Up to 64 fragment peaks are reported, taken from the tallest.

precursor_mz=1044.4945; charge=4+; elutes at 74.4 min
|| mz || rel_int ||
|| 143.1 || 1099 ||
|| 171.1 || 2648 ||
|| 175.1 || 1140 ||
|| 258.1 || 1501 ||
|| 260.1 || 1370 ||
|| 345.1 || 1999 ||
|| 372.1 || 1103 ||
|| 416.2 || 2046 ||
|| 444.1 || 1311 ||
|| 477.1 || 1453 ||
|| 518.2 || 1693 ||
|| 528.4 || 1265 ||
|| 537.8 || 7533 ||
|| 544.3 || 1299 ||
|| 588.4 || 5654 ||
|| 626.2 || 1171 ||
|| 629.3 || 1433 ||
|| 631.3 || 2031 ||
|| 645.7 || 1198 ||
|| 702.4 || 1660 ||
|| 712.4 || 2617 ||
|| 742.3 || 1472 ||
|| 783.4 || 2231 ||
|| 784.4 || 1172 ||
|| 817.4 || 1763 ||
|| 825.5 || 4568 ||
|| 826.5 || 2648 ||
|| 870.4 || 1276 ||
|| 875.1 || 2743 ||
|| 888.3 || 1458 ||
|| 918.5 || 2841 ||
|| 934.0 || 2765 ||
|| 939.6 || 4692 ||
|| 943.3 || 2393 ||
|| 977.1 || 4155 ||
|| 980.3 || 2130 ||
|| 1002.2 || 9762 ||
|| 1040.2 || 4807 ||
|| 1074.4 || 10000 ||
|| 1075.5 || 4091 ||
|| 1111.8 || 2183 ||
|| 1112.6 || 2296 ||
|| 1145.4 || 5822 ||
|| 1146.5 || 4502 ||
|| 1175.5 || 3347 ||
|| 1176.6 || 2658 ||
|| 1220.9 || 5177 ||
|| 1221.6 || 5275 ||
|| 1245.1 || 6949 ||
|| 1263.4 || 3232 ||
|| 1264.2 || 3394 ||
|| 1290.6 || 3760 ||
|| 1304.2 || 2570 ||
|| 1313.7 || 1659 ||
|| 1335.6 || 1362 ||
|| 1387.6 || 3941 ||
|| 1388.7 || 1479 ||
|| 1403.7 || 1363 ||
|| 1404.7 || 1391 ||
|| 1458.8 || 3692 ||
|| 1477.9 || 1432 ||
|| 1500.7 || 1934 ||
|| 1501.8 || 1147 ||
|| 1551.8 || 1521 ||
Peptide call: VASGEAGGITQHIGAYHVETEN[Deamidated]GMITFLDTPGHAAFTSMR
Confidence in the match: favoured, 80%
Fragment assignments: 1074.4 is y10, 537.8 is y10^2, 1145.4 is y31^3, 588.4 is y11^2, 1221.6 is b13, 1220.9 is y34^3, 1040.2 is prec-H2O^4, 939.6 is b19^2, 825.5 is b17^2, 977.1 is y18^2, 1075.5 is y10+i, 1290.6 is y12, 1175.5 is y11, 1263.4 is y23^2, 875.1 is b18^2, 1176.6 is y11+i, 171.1 is b2, 712.4 is y6, 1304.2 is b26-H2O^2, 783.4 is y7, 1111.8 is b22^2 or y30^3, 416.2 is a5, 1500.7 is b29^2, 702.4 is y13^2, 258.1 is b3, 742.3 is b9, 888.3 is y24^3, 629.3 is b8, 1477.9 is y27^2, 1404.7 is y25-H2O^2, 1403.7 is y13, 1335.6 is y38^3, 444.1 is b5, 645.7 is y12^2, 784.4 is y7+i, 175.1 is y1, 143.1 is a2

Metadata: Proteins were proteolysed with trypsin. How were the spectra acquired? On Orbitrap Fusion, using HCD. Fragments were measured at unit resolution, so match them within 0.5 m/z.